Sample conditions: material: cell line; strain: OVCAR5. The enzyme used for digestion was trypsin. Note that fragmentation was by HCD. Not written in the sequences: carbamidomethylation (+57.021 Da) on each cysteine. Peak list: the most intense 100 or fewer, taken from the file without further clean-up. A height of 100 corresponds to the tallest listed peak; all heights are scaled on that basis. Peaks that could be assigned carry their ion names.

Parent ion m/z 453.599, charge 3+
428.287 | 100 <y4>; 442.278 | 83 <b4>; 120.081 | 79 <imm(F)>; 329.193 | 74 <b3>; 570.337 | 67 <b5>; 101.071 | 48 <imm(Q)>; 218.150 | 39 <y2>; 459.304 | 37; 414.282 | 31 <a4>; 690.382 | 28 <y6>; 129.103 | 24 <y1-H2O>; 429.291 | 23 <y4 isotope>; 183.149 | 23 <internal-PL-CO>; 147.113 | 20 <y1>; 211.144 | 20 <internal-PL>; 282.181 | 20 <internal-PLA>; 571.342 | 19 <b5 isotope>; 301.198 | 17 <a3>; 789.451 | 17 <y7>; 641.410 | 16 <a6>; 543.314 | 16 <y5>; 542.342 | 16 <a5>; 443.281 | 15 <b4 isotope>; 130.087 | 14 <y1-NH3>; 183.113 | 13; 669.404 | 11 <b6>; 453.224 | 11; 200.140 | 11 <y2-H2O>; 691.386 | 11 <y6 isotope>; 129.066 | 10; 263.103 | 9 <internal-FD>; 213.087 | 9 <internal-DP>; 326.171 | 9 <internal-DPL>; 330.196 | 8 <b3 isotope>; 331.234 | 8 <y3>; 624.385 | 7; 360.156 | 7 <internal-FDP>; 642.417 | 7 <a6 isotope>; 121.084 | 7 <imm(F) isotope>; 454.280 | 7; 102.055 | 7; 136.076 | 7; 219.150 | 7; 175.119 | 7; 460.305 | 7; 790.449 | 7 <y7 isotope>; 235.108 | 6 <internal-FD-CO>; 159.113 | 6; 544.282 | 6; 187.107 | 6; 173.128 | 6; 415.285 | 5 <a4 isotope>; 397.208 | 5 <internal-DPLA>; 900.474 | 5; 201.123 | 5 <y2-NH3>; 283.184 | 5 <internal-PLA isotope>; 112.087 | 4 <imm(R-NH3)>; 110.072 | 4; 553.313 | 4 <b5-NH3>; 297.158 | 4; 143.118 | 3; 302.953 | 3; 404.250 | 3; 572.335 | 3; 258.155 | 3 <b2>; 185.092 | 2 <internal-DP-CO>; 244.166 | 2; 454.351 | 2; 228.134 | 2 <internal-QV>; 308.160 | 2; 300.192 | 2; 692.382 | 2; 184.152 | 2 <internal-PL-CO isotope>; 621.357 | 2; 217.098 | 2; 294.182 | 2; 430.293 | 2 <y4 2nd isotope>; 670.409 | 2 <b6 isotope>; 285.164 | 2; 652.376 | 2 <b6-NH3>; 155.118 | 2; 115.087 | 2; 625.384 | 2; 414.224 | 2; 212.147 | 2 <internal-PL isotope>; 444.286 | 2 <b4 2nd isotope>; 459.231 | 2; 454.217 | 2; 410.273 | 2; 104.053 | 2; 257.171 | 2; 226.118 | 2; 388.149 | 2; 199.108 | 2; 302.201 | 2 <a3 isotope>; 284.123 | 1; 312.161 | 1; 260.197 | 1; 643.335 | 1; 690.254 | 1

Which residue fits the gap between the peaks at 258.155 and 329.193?
They sit 71.038 apart, and that matches alanine (A) (residue mass 71.037).

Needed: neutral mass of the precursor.
Taking the proton mass 1.00728 off the m/z and then multiplying by 3 gives 1357.775 Da.

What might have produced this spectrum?
RTALQVFDPLAK
Confidence: confident, 99%

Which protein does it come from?
Synaptojanin-2 (SYNJ2, O15056), residues 1484 to 1495.

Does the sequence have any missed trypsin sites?
The chain stayed uncut after R1, which makes 1.

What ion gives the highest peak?
That's y4 at m/z 428.287, in other words the last 4 residues (PLAK), charge 1+.

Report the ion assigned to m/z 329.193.
Peak m/z 329.193 -> b3: the first 3 residues (RTA), charge 1+.